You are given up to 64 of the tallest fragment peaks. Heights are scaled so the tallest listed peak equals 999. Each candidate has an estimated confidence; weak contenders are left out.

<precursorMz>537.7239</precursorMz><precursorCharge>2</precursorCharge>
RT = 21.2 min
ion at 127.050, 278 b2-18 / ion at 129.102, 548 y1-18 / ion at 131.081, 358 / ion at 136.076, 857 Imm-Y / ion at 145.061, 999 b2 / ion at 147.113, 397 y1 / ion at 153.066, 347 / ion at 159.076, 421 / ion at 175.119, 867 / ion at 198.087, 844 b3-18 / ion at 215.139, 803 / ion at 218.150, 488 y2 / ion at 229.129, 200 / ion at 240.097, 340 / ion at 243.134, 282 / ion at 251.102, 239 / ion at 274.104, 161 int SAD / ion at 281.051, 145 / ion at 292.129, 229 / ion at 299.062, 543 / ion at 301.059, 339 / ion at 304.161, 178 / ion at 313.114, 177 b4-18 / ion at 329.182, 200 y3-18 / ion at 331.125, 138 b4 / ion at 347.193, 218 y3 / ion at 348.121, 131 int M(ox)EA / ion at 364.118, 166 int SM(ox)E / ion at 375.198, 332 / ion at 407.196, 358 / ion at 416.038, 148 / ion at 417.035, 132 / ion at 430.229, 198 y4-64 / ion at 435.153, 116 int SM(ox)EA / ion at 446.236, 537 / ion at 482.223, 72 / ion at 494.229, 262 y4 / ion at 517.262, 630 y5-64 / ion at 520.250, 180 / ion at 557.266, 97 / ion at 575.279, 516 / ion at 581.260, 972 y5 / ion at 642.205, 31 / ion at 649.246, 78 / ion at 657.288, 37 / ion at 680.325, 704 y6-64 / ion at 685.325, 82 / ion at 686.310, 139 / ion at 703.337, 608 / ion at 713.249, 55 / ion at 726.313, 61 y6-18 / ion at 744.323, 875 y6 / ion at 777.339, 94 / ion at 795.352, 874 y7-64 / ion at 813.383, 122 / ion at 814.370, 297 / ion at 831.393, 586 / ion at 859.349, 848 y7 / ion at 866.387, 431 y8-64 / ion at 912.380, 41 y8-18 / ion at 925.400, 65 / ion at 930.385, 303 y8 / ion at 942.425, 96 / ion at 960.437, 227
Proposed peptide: GSADYSM(ox)EAK
Estimated confidence: 0.99
Modified residues: oxidation on M7; Formula: C43H67N11O19S; Mass error: -0.3 ppm; Bond coverage: 8 of 9; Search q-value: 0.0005
Likely co-fragmented peptide: LEQQEAAER/2 at m/z 537.26, with 175.119 -> y1 | 243.134 -> b2 | 304.161 -> y2 | 375.198 -> y3 | 446.236 -> y4 | 575.279 -> y5 | 703.337 -> y6 | 831.393 -> y7 | 960.437 -> y8

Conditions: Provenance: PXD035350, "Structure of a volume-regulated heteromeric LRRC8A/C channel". Organisms in this study: Homo sapiens and Mus musculus. For digestion, trypsin was used. Spectra were acquired on Orbitrap Exploris 480.